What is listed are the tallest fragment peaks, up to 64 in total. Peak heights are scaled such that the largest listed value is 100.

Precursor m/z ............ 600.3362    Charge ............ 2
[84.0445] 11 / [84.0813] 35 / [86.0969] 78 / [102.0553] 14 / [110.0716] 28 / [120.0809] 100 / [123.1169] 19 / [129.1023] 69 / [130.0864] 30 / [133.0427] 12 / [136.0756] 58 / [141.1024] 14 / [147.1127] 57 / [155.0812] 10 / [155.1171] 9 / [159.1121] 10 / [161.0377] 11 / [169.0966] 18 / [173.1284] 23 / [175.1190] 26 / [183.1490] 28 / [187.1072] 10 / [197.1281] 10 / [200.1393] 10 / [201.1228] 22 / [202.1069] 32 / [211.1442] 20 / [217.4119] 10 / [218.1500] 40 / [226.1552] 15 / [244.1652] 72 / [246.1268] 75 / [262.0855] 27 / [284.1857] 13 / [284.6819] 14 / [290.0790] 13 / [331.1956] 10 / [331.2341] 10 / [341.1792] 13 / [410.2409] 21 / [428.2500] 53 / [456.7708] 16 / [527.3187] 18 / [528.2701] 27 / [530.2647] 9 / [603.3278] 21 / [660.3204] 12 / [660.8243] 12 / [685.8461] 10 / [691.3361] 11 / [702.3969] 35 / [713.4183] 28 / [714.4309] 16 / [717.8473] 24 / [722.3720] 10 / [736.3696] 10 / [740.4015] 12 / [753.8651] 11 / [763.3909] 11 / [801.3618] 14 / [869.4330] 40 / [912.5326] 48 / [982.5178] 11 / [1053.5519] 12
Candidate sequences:
1. [+42.0106]-RGEILEEIAK: 70%
Peak annotations: imm(L/I) 86.0969; y1-H2O 129.1023; y1 147.1127; y2 218.1500; b7 869.4330; y6 702.3969; imm(K-NH3) 84.0813; y1-NH3 130.0864; y2-NH3 201.1228; imm(E) 102.0553; b6 740.4015; b9 1053.5519; b8 982.5178; imm(E-H2O) 84.0445; b6-H2O 722.3720; y3 331.2341; y2-H2O 200.1393

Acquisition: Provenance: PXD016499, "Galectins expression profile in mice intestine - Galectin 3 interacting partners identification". Organism(s): Mus musculus. Conditions of this sample: strain: C57BL/6; material: jejunum enterocytes. Peptides were generated by digestion with trypsin. Peptide fragmentation: HCD.